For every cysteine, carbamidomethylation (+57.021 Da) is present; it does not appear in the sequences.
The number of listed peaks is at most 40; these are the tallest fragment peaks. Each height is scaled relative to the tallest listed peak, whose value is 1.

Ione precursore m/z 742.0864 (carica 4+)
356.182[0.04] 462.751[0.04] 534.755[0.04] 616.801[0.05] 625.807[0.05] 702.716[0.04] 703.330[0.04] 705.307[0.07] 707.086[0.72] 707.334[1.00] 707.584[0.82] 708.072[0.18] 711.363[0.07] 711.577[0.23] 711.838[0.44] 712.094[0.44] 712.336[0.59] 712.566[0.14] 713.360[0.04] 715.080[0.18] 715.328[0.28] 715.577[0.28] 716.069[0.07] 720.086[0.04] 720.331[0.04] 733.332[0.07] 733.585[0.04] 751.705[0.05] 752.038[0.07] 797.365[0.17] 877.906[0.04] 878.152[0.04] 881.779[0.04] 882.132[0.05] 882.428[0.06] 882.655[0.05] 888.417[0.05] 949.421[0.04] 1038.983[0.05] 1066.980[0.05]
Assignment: KHIM[Oxidation]GQNVADYMRYLMEEDEDAYK - long shot; alternatively KHIMGQNVADYMRYLM[Oxidation]EEDEDAYK - long shot; alternatively SSRIM[Oxidation]EETSGIEEEEEEENTTAVHGR - long shot
Measured neutral mass: 2964.316 Da
Fragment assignments for the leading candidate:
- 356.182: b6^2
- 711.363: b6

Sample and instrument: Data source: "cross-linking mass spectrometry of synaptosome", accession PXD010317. Sample: Mus musculus. Experimental condition: run type: fraction series; strain: C57BL/6; material: cerebellum; extract: synaptosome fraction; treatment: DSSO cross-linking; fraction: SCX fraction 19. The protease here was trypsin. Peptides were fragmented with CID and the spectra were recorded on LTQ Orbitrap Elite.